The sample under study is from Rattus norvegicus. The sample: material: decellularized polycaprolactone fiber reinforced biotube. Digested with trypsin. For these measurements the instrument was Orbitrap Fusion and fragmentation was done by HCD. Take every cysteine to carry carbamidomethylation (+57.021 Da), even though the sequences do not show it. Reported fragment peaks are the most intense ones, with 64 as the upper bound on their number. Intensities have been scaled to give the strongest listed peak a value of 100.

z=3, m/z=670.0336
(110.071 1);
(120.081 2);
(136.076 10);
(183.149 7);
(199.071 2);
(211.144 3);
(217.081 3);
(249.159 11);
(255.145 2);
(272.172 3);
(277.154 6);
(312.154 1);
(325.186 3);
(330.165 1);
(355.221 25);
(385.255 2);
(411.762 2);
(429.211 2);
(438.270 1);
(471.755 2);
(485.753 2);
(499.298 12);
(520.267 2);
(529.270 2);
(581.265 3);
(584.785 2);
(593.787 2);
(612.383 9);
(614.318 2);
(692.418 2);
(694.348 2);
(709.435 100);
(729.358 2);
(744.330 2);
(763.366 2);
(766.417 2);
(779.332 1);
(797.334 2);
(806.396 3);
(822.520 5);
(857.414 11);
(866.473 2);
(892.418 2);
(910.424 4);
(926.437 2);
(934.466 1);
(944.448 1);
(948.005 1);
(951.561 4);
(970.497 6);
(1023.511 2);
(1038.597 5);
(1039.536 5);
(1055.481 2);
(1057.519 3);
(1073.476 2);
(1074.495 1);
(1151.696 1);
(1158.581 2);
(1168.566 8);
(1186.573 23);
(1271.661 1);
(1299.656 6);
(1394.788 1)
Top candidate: LYLSHN[Deamidated]QLSEIPLNLPR [almost certain, 98%]
Modifications: deamidation on N6 | Calculated mass: 2007.0789 Da | Mass error: +0.0 ppm | Share of listed intensity explained: 85% | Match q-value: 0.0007 | From protein: Asporin (Aspn, A0A1W2Q6A1) | Position in protein: 160-176 | Organism: Rattus norvegicus | Measured neutral mass: 2007.079 Da | Order not fixed by the main ion series: L3-S4, H5-N6, P16-R17
Labelled peaks:
110.071: imm H
136.076: imm Y
183.149: IP-CO internal
199.071: SE-H2O internal
211.144: IP internal
217.081: SE internal
249.159: a2
255.145: y2-NH3
272.172: y2
277.154: b2
312.154: LSE-H2O internal
325.186: PLN internal
330.165: LSE internal
355.221: y6²⁺
385.255: y3
411.762: y7²⁺
429.211: b7²⁺
438.270: IPLN internal
485.753: b8²⁺
499.298: y4
520.267: b9-H2O²⁺
529.270: b9²⁺
584.785: b10-H2O²⁺
593.787: b10²⁺
612.383: y5
709.435: y6
729.358: b6
766.417: y13²⁺
822.520: y7
857.414: b7
866.473: y15²⁺
948.005: y16²⁺
951.561: y8
970.497: b8
1038.597: y9
1158.581: a10
1168.566: b10-H2O
1186.573: b10
1271.661: a11
1299.656: b11